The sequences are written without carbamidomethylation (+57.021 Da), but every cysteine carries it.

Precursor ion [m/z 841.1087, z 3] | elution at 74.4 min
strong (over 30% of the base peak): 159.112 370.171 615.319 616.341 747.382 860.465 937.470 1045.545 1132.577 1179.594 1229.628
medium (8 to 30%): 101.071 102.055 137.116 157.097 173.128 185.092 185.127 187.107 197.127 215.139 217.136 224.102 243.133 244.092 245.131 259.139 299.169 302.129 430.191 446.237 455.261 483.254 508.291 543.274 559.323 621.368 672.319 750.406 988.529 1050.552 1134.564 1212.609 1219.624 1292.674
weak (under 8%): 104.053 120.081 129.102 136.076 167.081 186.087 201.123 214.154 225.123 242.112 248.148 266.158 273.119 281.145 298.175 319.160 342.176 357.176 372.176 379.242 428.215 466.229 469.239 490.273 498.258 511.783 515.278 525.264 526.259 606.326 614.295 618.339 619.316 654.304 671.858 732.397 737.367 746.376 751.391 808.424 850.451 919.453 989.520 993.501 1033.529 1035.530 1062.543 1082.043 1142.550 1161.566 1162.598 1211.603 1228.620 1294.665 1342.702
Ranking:
1. SVDQLEK[+8.0142]EIELPSGQLMGLFNR[+10.0083] (99%)
Elemental formula: C97[13C]12H179N23[15N]6O36S
Calculated mass: 2520.3013 Da
Precursor error: +1.2 ppm
Bond coverage: 19 of 21
From protein: RNA cytidine acetyltransferase (NAT10, Q9H0A0)
Location: 876-897
Organism: Homo sapiens
Measured neutral mass: 2520.304 Da
Residues the ladder does not order: S1-V2, D3-Q4
Assignments: y1 at 185.13; y2 at 299.17; y3 at 446.24; y4 at 559.32; y5 at 616.34; y6 at 747.38; y7 at 860.47; y8 at 988.53; y9 at 1045.55; y10 at 1132.58; y11 at 1229.63; y11++ at 615.32; y12 at 1342.70; y12++ at 671.86; b2 at 187.11; b4 at 430.19; b5 at 543.27; b6 at 672.32; b7 at 808.42; b8 at 937.47; b8++ at 469.24; b9 at 1050.55; b10 at 1179.59; b11 at 1292.67; y11-NH3 at 1212.61; b5-H2O at 525.26; b6-H2O at 654.30; b8-H2O at 919.45; b9-NH3 at 1033.53; a2 at 159.11; a5 at 515.28; internal-PS-CO at 157.10; internal-PS-H2O at 167.08; internal-PS at 185.09; internal-GQ at 186.09; internal-LE-CO at 215.14; internal-LM-CO at 217.14; internal-PSG-H2O at 224.10; internal-LE-H2O at 225.12; internal-PSG at 242.11; internal-LE at 243.13; internal-DQ at 244.09; internal-LM at 245.13; internal-EK[+8.0142]-H2O at 248.15; internal-EK[+8.0142] at 266.16; internal-SGQ at 273.12; internal-LPS at 298.18; internal-DQL at 357.18; internal-PSGQ at 370.17; internal-EIE at 372.18; internal-LEK[+8.0142] at 379.24; internal-PSGQL at 483.25; internal-PSGQLM at 614.30; imm(Q) at 101.07; imm(E) at 102.06; imm(M) at 104.05; imm(F) at 120.08

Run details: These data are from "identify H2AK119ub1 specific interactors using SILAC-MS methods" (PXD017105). Organism: Homo sapiens. The sample: strain: HEK293T; material: nuclear extract pull-down; extract: mononucleosome pull-down, in-gel digest; bait: H2AK119ub1 mononucleosome and unmodified H2A mononucleosome mixed. Cleaved with trypsin. Acquisition details: instrument Q Exactive, fragmentation HCD.